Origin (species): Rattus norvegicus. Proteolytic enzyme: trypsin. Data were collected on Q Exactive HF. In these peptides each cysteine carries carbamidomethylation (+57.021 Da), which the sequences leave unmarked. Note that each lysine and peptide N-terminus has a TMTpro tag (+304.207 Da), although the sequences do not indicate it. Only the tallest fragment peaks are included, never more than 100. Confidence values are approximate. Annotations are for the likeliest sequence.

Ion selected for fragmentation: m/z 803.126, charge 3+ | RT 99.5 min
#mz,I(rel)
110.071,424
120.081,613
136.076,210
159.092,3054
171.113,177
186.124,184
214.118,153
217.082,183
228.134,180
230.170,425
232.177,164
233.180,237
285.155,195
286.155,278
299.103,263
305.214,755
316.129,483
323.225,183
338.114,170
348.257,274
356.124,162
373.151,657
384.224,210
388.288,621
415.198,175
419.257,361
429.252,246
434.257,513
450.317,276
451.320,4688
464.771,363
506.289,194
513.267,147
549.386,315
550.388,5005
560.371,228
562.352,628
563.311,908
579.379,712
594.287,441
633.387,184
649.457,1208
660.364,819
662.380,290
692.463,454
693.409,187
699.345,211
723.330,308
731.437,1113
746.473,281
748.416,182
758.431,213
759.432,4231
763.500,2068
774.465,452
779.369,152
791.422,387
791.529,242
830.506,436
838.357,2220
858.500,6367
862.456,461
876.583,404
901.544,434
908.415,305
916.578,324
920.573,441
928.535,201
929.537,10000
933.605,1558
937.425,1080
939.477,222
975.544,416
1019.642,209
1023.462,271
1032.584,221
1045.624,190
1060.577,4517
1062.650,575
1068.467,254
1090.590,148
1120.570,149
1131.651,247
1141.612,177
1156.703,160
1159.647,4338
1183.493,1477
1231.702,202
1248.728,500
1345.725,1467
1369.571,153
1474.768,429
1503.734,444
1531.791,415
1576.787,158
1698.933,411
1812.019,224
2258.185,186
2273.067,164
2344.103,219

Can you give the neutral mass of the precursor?
From (m/z − 1.00728) × 3 we get 2406.356 Da.

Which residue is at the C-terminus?
The residue is lysine (K).

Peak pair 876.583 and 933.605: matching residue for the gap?
The gap comes to 57.022. The residue that fits is glycine (G), residue mass 57.021.

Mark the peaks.
451.32: y1
550.39: y2
649.46: y3
763.50: y4
876.58: y5
933.61: y6
1062.65: y7
1248.73: y8
419.26: b1
506.29: b2
563.31: b3
660.36: b4
759.43: b5
858.50: b6
929.54: b7
1060.58: b8
1159.65: b9
1345.73: b10
1474.77: b11
1531.79: b12
746.47: y4-NH3
916.58: y6-NH3
1045.62: y7-NH3
1231.70: y8-NH3
731.44: a5
830.51: a6
901.54: a7
1032.58: a8
1131.65: a9
171.11: internal VA
186.12: internal NV-CO
214.12: internal NV
228.13: internal LN
285.16: internal GLN
286.16: internal VW
316.13: internal WE
373.15: internal WEG
384.22: internal GLNV
415.20: internal VWE
159.09: W immonium
305.21: whole tag

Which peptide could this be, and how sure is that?
NSGPVVAMVWEGLNVVK (prob. 0.99)

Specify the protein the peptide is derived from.
Nucleoside diphosphate kinase B (Nme2, P19804), residues 69 to 85.

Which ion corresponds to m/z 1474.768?
m/z 1474.768: b11, the first 11 residues (NSGPVVAMVWE), charge 1+.

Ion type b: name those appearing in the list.
b1, b2, b3, b4, b5, b6, b7, b8, b9, b10, b11 and b12.

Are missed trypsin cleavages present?
Zero missed sites.